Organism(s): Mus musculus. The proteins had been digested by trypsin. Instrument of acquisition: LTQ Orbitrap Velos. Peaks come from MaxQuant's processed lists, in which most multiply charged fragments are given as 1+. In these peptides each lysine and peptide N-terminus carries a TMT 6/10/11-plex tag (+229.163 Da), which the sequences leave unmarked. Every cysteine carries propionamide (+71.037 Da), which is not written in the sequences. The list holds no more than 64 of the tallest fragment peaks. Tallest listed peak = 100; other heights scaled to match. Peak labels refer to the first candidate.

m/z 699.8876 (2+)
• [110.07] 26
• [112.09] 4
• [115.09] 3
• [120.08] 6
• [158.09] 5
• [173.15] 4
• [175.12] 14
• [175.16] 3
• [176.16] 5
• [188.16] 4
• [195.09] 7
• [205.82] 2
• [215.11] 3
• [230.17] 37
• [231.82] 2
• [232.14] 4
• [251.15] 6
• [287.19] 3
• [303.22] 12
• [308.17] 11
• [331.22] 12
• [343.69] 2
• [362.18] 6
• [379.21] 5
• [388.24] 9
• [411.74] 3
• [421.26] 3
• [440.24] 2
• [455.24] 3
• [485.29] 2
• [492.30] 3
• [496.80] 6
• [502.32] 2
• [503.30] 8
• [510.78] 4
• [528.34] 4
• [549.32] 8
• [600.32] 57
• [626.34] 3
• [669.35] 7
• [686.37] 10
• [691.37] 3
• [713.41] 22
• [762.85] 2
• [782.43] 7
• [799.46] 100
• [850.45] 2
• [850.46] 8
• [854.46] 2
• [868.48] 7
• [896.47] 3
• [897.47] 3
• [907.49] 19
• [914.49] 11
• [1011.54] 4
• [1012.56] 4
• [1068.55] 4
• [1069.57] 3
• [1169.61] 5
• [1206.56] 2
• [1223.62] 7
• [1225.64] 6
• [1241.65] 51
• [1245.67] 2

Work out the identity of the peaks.
* 110.07 = imm(H)
* 112.09 = imm(R-NH3)
* 120.08 = imm(F)
* 158.09 = y1-NH3
* 175.12 = y1
* 195.09 = internal HG
* 215.11 = y2-NH3
* 230.17 = tag ion
* 232.14 = y2
* 251.15 = internal LH
* 303.22 = a1
* 308.17 = internal LHG
* 331.22 = b1
* 343.69 = y6++
* 362.18 = y3-NH3
* 379.21 = y3
* 388.24 = b2
* 421.26 = internal LHGL
* 455.24 = internal HGLF
* 510.78 = b8++
* 549.32 = y5
* 600.32 = b4
* 669.35 = y6-NH3
* 686.37 = y6
* 691.37 = prec-NH3++
* 713.41 = b5
* 782.43 = y7-NH3
* 799.46 = y7
* 850.46 = b6
* 907.49 = b7
* 914.49 = y8
* 1011.54 = y9

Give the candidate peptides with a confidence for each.
TGPN[Deamidated]LHGLFGR
Probability correct: 99%
Runners-up: none close

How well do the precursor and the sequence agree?
Calculated m/z 699.8882 implies an error of -0.9 ppm.